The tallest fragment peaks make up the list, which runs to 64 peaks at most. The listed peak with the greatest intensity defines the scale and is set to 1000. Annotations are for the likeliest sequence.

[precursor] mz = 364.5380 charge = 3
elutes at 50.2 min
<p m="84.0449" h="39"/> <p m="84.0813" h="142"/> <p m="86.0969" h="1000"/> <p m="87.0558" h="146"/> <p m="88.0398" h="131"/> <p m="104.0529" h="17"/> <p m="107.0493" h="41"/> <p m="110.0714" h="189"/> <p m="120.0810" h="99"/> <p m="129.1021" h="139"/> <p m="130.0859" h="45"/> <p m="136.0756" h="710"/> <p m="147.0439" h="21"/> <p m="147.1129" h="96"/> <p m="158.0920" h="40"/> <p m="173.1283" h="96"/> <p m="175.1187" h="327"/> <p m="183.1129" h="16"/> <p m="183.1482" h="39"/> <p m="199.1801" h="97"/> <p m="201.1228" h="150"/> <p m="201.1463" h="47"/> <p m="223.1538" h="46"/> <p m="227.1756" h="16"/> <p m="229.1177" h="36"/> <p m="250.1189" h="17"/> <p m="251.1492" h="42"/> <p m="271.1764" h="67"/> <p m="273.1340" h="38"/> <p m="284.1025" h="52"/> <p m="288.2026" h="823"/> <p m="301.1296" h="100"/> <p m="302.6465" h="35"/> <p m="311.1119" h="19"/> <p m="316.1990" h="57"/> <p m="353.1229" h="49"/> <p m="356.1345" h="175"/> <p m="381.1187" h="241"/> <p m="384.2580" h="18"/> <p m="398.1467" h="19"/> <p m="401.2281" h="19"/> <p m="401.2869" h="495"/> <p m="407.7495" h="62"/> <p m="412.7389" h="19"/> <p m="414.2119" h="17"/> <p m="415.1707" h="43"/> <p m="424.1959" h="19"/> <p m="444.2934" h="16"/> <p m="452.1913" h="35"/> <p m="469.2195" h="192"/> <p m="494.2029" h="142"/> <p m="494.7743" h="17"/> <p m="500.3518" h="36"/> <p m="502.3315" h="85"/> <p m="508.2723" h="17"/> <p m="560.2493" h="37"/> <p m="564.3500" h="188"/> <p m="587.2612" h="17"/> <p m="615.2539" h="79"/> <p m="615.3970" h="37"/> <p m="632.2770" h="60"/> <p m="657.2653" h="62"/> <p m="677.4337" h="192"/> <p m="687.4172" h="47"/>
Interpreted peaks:
175.1187,y1
288.2026,y2
401.2869,y3
201.1463,y3²⁺
564.3500,y4
677.4337,y5
407.7495,y6²⁺
415.1707,b3
158.0920,y1-NH3
271.1764,y2-NH3
384.2580,y3-NH3
398.1467,b3-NH3
87.0558,a1
250.1189,a2
199.1801,internal-LL-CO
223.1538,internal-HI-CO
227.1756,internal-LL
251.1492,internal-HI
273.1340,internal-YH-CO
301.1296,internal-YH
414.2119,internal-YHI
86.0969,Imm-L/I
110.0714,Imm-H
136.0756,Imm-Y
Top hit: NYHIYLLR (confidence 99%)
PTMs: none; Molecular formula: C52H78N14O12; Explained intensity: 64%; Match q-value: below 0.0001

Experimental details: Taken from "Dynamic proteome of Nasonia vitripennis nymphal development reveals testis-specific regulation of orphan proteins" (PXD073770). Material from Nasonia vitripennis was analysed. Enzyme: trypsin. Mass spectrometer used: Q Exactive HF.